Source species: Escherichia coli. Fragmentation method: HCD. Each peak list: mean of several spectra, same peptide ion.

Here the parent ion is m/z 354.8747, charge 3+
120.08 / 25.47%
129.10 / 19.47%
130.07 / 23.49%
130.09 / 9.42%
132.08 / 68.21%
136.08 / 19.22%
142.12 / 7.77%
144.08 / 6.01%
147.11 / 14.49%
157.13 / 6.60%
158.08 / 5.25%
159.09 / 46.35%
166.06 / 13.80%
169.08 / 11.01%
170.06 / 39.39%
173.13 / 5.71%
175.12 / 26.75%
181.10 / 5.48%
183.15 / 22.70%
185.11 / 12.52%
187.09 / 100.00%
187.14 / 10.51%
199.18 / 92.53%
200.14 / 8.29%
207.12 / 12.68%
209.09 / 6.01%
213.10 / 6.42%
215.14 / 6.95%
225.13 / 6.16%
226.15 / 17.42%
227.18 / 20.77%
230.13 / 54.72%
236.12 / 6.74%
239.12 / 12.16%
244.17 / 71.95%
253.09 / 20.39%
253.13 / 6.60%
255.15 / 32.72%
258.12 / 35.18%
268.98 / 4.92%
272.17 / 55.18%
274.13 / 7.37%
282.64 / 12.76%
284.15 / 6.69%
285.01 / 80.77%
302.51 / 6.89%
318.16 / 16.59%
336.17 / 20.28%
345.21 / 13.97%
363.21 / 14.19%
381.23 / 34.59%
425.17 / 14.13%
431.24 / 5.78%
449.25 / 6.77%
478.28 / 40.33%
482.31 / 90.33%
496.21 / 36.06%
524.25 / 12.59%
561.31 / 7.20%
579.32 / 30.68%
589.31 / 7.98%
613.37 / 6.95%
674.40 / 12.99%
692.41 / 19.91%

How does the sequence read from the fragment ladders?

From precursor m/z 354.8747 and charge 3+, the neutral mass comes to 1061.602 Da.

In the y series, reading runs from the C-terminus and begins at water plus a proton (19.018):
y1 147.11: +128.09 = K
y2 244.17: +97.06 = P
y3 381.23: +137.06 = H
y4 478.28: +97.05 = P
y5 579.32: +101.04 = T
y6 692.41: +113.09 = L/I
From the last y ion to the whole peptide (MH+): 370.20 = a gap, not read here

These steps get as far as [370.20 Da]LTPHPK, leaving the gaps open. Leu and Ile weigh the same, so both are written L.

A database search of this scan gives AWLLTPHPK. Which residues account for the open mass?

370.20 Da is AWL, whose residues add up to 370.200.
The whole peptide comes to 1061.602 Da, against 1061.602 measured.

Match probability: 99%
Fragment ions: 129.10 y1-H2O+, 130.09 y1-NH3+, 147.11 y1+, 159.09 imm W, 226.15 y2-H2O+, 230.13 a2+, 244.17 y2+, 258.12 b2+, 318.16 internal-TPH-H2O, 336.17 internal-TPH, 363.21 y3-H2O+, 381.23 y3+, 449.25 internal-LTPH, 478.28 y4+, 561.31 y5-H2O+, 579.32 y5+, 674.40 y6-H2O+, 692.41 y6+